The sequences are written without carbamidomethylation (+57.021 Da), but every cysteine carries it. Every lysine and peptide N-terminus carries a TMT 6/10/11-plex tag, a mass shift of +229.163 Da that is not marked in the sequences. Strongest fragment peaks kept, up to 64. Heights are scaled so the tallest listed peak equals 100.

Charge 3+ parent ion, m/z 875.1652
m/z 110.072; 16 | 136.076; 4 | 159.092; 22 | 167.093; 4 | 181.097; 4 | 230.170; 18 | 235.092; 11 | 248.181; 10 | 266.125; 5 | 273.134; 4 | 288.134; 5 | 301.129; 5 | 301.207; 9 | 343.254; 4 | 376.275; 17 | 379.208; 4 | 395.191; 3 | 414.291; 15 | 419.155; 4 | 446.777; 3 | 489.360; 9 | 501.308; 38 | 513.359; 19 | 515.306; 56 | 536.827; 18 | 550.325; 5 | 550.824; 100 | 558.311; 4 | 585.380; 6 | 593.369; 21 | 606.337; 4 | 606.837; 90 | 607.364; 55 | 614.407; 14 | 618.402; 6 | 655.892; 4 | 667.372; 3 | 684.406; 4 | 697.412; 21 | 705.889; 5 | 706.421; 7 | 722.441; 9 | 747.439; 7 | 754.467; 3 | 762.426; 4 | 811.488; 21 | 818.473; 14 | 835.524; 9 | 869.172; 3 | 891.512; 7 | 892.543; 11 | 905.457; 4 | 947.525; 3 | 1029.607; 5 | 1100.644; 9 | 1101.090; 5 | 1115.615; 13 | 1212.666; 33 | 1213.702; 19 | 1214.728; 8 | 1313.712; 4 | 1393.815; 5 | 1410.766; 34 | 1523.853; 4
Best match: LLEHLGHALPTPPAEAEELK (firm, 99%)
Formula: C114[13C]8H197N27[15N]2O34 | Monoisotopic mass: 2622.4787 Da | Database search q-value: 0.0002 | Observed mass: 2622.474 Da
Peak identities: 110.072 [imm(H)], 230.170 [whole tag], 266.125 [int. GHA], 343.254 [b1], 376.275 [y1], 379.208 [int. LGHA], 395.191 [int. PPAE], 446.777 [b6^2], 489.360 [y2], 515.306 [b7^2], 550.824 [b8^2], 558.311 [y8^2], 585.380 [b3], 606.837 [y9^2], 607.364 [b9^2], 618.402 [y3], 655.892 [b10^2], 697.412 [b11-H2O^2], 705.889 [y11^2], 706.421 [b11^2], 722.441 [b4], 747.439 [y4], 762.426 [y12^2], 835.524 [b5], 892.543 [b6], 947.525 [y6], 1029.607 [b7], 1100.644 [b8], 1115.615 [y8], 1212.666 [y9], 1313.712 [y10], 1393.815 [b11-H2O], 1410.766 [y11], 1523.853 [y12]

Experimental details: Sample organism: Oceanidesulfovibrio marinus. Recorded for this sample: run type: fraction series; strain: CS1; material: cells. Cleavage enzyme: trypsin. Mass spectrometer Q Exactive Plus, fragmentation HCD.